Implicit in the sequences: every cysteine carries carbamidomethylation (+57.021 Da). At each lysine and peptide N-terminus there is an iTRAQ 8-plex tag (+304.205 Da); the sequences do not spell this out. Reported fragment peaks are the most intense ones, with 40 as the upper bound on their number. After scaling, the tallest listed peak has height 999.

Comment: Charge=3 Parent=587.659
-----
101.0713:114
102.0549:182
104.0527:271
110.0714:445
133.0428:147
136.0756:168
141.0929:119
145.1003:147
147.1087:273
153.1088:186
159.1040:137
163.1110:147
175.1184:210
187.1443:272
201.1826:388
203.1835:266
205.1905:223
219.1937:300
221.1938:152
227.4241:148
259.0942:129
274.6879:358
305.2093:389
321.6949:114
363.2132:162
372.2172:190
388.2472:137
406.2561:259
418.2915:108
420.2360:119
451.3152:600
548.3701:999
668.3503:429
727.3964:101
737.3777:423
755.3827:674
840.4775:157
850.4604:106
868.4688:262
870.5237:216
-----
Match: TFDSIVMDPK [confident, 99%]
Chemical formula: C65[13C]14H129N17[15N]2O23S | Monoisotopic mass: 1759.9640 Da | Intensity explained: 47% | Cleavages seen: 6 of 9 | Neutral mass: 1759.955 Da | Residues whose order the peaks leave open: F2-D3, V6-D8
Annotation:
548.3701,y2
755.3827,b4
451.3152,y1
668.3503,b3
737.3777,b4-H2O
305.2093,cleaved tag
274.6879,y2^2+
104.0527,imm M
868.4688,b5
406.2561,b1
850.4604,b5-H2O

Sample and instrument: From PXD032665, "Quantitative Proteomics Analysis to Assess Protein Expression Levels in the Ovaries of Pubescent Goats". Sample organism: Capra hircus. Recorded for this sample: strain: Anhui white goat; material: ovary; itraq mix: prepubertal and pubertal ovaries. The protease here was trypsin. Note that the instrument was Q Exactive HF.